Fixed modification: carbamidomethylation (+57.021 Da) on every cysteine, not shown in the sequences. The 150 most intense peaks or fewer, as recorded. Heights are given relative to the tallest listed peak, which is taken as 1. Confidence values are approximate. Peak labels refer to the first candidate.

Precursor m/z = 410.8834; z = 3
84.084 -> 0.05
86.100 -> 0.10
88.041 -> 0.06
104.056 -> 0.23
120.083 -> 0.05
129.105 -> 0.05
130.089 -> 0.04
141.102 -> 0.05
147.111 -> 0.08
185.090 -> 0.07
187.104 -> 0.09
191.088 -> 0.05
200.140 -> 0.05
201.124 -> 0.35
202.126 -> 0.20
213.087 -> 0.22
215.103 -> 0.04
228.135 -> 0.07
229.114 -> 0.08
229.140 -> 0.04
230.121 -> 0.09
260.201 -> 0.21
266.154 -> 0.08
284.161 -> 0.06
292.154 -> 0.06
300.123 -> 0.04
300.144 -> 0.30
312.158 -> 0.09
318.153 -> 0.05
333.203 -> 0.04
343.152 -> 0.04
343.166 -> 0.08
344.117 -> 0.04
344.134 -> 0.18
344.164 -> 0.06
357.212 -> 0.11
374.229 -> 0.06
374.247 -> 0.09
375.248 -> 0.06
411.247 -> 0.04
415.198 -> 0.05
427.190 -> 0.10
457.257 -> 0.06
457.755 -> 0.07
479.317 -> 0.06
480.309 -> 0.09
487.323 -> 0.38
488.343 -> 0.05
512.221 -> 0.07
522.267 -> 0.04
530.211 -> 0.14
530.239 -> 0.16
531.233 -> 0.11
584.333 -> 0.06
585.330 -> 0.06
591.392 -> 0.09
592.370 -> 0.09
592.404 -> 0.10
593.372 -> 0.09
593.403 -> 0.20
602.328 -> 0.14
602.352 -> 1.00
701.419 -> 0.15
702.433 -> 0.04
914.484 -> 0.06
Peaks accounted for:
mz,ion
147.111,y1 +K
260.201,y2 +L
374.247,y3 +N
487.323,y4 +L
602.352,y5 +D
701.419,y6 +V
457.257,y8^2+ +PD
318.153,b3 +VSM
415.198,b4 +P
530.239,b5 +D
357.212,y3-NH3
584.333,y5-H2O
585.330,y5-NH3
300.144,b3-H2O
512.221,b5-H2O
312.158,internal PDV
86.100,L/I immonium
88.041,D immonium
Rank 1: VSMPDVDLNLK - 99%
Precursor error: -3.4 ppm
Intensity explained: 43%
Backbone bonds with an ion: 8 of 10
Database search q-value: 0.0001
Organism: Homo sapiens
Order not shown by the fragments: V1-M3

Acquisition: Sample: Homo sapiens. The digesting enzyme was trypsin. The experiment used TripleTOF 5600 as its mass spectrometer.